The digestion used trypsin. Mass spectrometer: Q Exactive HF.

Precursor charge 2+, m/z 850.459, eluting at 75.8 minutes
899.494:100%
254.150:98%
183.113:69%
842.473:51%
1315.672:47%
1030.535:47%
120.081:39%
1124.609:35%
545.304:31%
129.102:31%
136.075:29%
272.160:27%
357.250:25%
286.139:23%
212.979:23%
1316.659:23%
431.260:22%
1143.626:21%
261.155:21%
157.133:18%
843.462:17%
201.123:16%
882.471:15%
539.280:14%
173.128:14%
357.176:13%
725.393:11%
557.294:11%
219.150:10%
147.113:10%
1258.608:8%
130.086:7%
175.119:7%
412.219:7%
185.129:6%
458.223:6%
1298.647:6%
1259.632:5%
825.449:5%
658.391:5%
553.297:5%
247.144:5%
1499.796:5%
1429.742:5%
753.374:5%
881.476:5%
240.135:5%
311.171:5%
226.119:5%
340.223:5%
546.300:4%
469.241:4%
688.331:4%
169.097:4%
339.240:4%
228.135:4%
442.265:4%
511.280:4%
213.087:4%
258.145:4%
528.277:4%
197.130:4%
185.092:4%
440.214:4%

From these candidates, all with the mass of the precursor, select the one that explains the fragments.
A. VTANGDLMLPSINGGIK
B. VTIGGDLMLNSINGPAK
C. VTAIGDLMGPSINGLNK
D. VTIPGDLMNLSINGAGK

Answer C: VTAIGDLMGPSINGLNK.

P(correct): 0.99
Annotated peaks:
y_1-H2O 129.102
y_1-NH3 130.086
y_1 147.113
int. AI-CO 157.133
a_2 173.128
b_2-H2O 183.113
int. PS 185.092
int. AI 185.129
b_2 201.123
int. IN 228.135
b_3-H2O 254.150
y_2 261.155
b_3 272.160
int. IGD 286.139
int. AIGD 357.176
int. PSIN 412.219
y_4 431.260
b_5 442.265
int. PSING 469.241
y_5-NH3 528.277
b_6-H2O 539.280
y_5 545.304
b_6 557.294
y_6 658.391
y_8-NH3 825.449
y_8 842.473
y_9-H2O 881.476
y_9-NH3 882.471
y_9 899.494
y_10 1030.535
y_11 1143.626
y_13-NH3 1298.647
y_13 1315.672
y_15 1499.796